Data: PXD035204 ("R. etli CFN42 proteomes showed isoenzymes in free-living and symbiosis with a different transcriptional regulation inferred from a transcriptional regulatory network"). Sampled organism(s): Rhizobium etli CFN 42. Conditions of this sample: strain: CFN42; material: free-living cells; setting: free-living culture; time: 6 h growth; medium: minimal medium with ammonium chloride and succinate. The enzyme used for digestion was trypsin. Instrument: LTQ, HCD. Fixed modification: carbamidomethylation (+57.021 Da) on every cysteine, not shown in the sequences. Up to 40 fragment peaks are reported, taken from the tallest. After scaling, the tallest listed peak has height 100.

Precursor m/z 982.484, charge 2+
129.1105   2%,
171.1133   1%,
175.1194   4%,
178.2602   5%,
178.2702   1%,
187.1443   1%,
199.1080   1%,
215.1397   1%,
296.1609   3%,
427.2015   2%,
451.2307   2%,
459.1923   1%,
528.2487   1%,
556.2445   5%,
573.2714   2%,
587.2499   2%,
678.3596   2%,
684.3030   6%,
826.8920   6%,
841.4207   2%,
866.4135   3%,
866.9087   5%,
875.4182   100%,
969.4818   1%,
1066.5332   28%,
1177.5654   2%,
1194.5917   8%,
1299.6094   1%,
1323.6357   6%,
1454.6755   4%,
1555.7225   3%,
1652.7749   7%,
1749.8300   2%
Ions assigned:
175.1194,y1+ +R
451.2307,y3+ +FE
678.3596,y5+ +NI
841.4207,y6+ +Y
969.4818,y7+ +Q
1066.5332,y8+ +P
1194.5917,y9+ +Q
1323.6357,y10+ +E
1454.6755,y11+ +M
1555.7225,y12+ +T
1652.7749,y13+ +P
826.8920,y13++
1749.8300,y14+ +P
875.4182,y14++
215.1397,b2+ +LT
1177.5654,y9-NH3+
866.4135,y14-H2O++
866.9087,y14-NH3++
187.1443,a2+
171.1133,internal TP-CO
199.1080,internal TP
296.1609,internal TPP
427.2015,internal PPTM
459.1923,internal PTME
556.2445,internal PPTME
587.2499,internal PTMEQ
684.3030,internal PPTMEQ
Top candidate: LTPPTMEQPQYNIFER [0.50] or ITPPTMEQPQYNIFER [0.50]
Leucine and isoleucine cannot be told apart here.
Precursor neutral mass: 1962.953 Da